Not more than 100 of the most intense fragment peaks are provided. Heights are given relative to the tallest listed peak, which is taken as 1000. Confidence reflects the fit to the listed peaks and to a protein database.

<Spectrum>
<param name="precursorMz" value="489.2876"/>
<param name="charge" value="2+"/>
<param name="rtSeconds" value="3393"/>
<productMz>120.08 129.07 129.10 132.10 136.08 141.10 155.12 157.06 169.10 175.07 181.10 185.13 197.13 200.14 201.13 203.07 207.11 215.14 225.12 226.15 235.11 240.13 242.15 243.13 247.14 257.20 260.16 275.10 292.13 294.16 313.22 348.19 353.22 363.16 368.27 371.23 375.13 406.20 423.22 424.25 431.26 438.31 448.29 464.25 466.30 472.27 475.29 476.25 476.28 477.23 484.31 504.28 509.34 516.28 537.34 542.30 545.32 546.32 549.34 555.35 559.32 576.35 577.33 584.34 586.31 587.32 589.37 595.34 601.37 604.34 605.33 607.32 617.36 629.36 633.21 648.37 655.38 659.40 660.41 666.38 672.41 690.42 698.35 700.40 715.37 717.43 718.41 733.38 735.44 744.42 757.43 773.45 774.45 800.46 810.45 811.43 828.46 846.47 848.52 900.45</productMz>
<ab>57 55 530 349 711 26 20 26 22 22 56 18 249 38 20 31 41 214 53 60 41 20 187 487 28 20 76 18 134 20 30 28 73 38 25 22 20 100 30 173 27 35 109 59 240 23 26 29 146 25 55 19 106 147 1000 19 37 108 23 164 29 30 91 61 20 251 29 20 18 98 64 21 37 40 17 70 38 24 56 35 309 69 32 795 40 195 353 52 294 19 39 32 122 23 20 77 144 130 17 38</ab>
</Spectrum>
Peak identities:
132.10 y(1) +L
260.16 y(2) +Q
423.22 y(3) +Y
735.44 y(6) +KIA
848.52 y(7) +L
243.13 b(2) +EL
371.23 b(3) +K
484.31 b(4) +I
555.35 b(5) +A
718.41 b(6) +Y
846.47 b(7) +Q
242.15 y(2)-H2O
406.20 y(3)-NH3
476.25 y(4)-H2O
477.23 y(4)-NH3
225.12 b(2)-H2O
353.22 b(3)-H2O
466.30 b(4)-H2O
537.34 b(5)-H2O
700.40 b(6)-H2O
828.46 b(7)-H2O
215.14 a(2)
690.42 a(6)
185.13 internal IA
207.11 internal AY-CO
235.11 internal AY
292.13 internal YQ
313.22 internal KIA
348.19 internal IAY
363.16 internal AYQ
476.28 internal KIAY
136.08 imm Y
Leading candidate: ELKIAYQL 99%
PTMs: none
Chemical formula: C46H76N10O13
Precursor error: +1.3 ppm
Matched intensity: 58%
Organism: Homo sapiens
Residues whose order the peaks leave open: none

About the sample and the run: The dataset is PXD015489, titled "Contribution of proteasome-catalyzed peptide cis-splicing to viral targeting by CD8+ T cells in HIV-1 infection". The sample analysed here came from Homo sapiens. Recorded for this sample: strain: C8166; material: T cell line cells; treatment: uninfected; extract: HLA class I-bound peptides (W6/32 immunoprecipitation). The spectra come from peptides that were not subjected to protease digestion. Tandem mass spectra were obtained on Orbitrap Fusion Lumos.